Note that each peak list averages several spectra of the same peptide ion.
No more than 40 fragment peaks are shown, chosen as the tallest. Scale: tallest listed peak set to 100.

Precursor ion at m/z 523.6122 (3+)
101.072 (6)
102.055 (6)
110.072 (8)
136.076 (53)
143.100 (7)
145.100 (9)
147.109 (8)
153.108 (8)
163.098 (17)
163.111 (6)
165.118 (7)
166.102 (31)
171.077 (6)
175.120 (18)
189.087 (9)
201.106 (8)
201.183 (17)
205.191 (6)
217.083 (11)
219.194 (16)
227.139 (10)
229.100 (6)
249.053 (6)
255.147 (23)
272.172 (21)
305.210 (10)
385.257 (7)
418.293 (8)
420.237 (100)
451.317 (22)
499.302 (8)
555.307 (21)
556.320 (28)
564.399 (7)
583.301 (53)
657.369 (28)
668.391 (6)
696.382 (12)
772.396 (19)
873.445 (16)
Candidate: [+304.2054]-DYLTDTGNLPR
Probability correct: 99%
Close rivals: none in contention
Modified residues: an iTRAQ 8-plex tag on the N-terminus; Calculated mass: 1567.8149 Da; Backbone bonds with an ion: 10 of 10; Protein match: Bacterial non-heme ferritin (ftnA, P0A998); Position in protein: 59-69; Organism: Escherichia coli; Residues the ladder does not order: none
Assignments:
ion	m/z
Y immonium	136.08
y1	175.12
internal TD-CO	189.09
internal TD	217.08
y2-NH3	255.15
y2	272.17
whole tag	305.21
y3	385.26
b1	420.24
y4	499.30
a2	555.31
y5	556.32
b2	583.30
y6	657.37
a3	668.39
b3	696.38
y7	772.40
y8	873.45

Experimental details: Derived from Escherichia coli. Precursor fragmentation: HCD.